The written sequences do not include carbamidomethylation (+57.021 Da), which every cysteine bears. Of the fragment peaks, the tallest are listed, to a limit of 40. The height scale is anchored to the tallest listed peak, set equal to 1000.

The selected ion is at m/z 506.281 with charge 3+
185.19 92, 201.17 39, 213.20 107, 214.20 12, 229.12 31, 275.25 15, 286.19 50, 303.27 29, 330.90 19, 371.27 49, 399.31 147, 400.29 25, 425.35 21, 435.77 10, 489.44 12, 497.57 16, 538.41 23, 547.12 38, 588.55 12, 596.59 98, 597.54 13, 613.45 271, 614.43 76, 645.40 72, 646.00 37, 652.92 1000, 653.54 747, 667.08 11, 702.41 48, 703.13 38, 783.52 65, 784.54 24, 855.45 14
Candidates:
1) LVLVDEVVEMDKK, probability 99%
Formula: C67H117N15O22S
Monoisotopic mass: 1515.8218 Da
Matched intensity: 42%
Backbone bonds with an ion: 4 of 12
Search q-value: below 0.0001
Species: Eubacterium limosum
Neutral mass: 1515.821 Da
Residues the ladder does not order: D5-K13
Peak labels:
| m/z | ion |
|---|---|
| 185.19 | a_2 |
| 213.20 | b_2 |
| 547.12 | y_9²⁺ |
| 596.59 | y_10²⁺ |
| 652.92 | y_11²⁺ |
| 702.41 | y_12²⁺ |

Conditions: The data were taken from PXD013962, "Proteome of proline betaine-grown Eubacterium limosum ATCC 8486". Source species: Eubacterium limosum. The protein sample was treated with trypsin for digestion. Measurements were performed with Orbitrap Fusion as the instrument. Expect fragment mass errors of up to 0.5 m/z.